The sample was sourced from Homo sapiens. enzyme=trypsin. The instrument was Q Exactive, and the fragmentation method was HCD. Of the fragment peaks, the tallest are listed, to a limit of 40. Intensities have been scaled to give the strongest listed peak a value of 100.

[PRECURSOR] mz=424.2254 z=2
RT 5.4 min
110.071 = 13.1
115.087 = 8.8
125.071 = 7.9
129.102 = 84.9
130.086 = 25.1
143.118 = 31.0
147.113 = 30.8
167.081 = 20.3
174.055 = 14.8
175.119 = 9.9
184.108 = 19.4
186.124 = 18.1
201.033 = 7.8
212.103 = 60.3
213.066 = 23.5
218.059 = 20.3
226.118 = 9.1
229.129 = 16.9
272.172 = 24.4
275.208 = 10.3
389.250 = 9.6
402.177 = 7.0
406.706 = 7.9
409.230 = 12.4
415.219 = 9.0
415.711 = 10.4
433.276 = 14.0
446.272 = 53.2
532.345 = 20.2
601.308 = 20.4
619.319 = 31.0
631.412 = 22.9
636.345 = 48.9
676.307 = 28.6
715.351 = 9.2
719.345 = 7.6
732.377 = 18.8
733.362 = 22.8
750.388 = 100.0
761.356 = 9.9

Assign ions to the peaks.
ion	m/z
y1	147.11
y2	275.21
y4	389.25
y5	446.27
y6	636.35
y7	750.39
b2	212.10
b3	402.18
y1-H2O	129.10
y1-NH3	130.09
y6-NH3	619.32
y7-NH3	733.36
a2	184.11
precursor-H2O(2+)	415.22
precursor-NH3(2+)	415.71
int GK	186.12

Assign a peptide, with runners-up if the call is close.
PNW(+3.99)GGGKK (fairly confident)

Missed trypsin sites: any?
Number missed: 1, directly after K7.

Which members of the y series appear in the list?
y1, y2, y4, y5, y6 and y7.

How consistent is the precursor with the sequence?
Theoretical m/z = 424.2247, thus error = +1.7 ppm.

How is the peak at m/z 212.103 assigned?
The ion b2 accounts for m/z 212.103: the first 2 residues (PN), charge 1+.